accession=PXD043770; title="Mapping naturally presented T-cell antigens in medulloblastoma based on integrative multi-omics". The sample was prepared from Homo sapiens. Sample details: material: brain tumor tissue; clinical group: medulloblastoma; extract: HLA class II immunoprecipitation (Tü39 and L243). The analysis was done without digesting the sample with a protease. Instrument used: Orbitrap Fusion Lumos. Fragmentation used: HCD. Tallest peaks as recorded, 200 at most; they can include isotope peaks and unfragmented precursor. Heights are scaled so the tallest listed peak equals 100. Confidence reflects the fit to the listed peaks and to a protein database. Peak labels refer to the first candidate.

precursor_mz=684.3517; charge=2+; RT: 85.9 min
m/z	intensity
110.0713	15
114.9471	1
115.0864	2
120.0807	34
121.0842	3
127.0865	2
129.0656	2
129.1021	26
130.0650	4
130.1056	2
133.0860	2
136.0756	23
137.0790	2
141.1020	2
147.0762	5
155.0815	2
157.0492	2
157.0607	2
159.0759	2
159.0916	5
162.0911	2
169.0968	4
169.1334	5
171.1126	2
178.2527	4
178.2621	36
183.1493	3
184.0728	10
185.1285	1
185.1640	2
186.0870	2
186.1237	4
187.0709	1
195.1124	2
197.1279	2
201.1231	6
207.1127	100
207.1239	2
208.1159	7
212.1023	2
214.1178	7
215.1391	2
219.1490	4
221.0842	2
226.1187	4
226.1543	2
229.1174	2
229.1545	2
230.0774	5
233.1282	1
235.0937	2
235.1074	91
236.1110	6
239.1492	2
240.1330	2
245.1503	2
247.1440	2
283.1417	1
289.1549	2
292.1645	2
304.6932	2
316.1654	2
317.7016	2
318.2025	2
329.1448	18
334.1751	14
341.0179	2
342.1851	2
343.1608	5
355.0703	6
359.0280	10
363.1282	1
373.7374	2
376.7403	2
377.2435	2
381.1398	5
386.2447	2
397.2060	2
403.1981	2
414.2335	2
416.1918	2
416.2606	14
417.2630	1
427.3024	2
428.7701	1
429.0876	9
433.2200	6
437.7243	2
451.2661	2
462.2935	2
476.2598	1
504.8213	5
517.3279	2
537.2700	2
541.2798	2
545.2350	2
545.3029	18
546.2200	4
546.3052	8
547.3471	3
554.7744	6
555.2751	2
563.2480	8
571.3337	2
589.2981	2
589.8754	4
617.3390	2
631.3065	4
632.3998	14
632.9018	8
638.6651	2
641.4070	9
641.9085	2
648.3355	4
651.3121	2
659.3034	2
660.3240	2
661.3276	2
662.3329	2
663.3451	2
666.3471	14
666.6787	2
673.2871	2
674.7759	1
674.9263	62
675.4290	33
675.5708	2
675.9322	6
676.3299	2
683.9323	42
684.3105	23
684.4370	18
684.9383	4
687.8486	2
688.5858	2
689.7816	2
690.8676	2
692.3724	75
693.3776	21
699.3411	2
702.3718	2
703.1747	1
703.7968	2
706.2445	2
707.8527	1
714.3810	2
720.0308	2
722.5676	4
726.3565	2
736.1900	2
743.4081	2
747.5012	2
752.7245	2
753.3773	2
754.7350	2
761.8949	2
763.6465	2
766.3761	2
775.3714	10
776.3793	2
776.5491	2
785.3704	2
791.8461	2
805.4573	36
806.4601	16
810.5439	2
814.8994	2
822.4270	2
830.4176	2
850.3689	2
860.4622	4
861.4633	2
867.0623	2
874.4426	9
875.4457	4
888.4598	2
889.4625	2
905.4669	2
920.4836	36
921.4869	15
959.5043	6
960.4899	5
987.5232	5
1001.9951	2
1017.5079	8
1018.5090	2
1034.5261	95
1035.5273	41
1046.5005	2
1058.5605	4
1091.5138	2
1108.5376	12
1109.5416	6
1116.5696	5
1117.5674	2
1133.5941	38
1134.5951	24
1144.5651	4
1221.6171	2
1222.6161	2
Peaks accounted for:
y2 +AG 147.0762
y4 +RI 416.2606
y5 +E 545.3029
y6 +F 692.3724
y7 +I 805.4573
y8 +D 920.4836
y9 +N 1034.5261
y10 +V 1133.5941
b2 +SF 235.1074
b3 +V 334.1751
b5 +ND 563.2480
b6 +I 676.3299
b9 +FER 1108.5376
b9^2 554.7744
b10 +I 1221.6171
y2-H2O 129.0656
y9-NH3 1017.5079
y10-NH3 1116.5696
b3-H2O 316.1654
b5-H2O 545.2350
b5-NH3 546.2200
b6-NH3 659.3034
b9-NH3 1091.5138
a2 207.1127
a6 648.3355
int IA 185.1285
int VN-CO 186.1237
int DI-CO 201.1231
int VN 214.1178
int FV-CO 219.1490
int DI 229.1174
int ND 230.0774
int FV 247.1440
int VND 329.1448
int NDI 343.1608
int FER 433.2200
int IFER 546.3052
imm F 120.0807
imm F isotope 121.0842
a2 isotope 208.1159
b2 isotope 236.1110
y4 isotope 417.2630
b9^2 isotope 555.2751
y6 isotope 693.3776
y7 isotope 806.4601
y8 isotope 921.4869
y9-NH3 isotope 1018.5090
y9 isotope 1035.5273
b9 isotope 1109.5416
y10-NH3 isotope 1117.5674
y10 isotope 1134.5951
b10 isotope 1222.6161
Top candidate: SFVNDIFERIAG - secure
Mods: none
Calculated mass: 1366.6881 Da
Explained intensity: 55%
Bond coverage: 9 of 11
Neutral mass: 1366.689 Da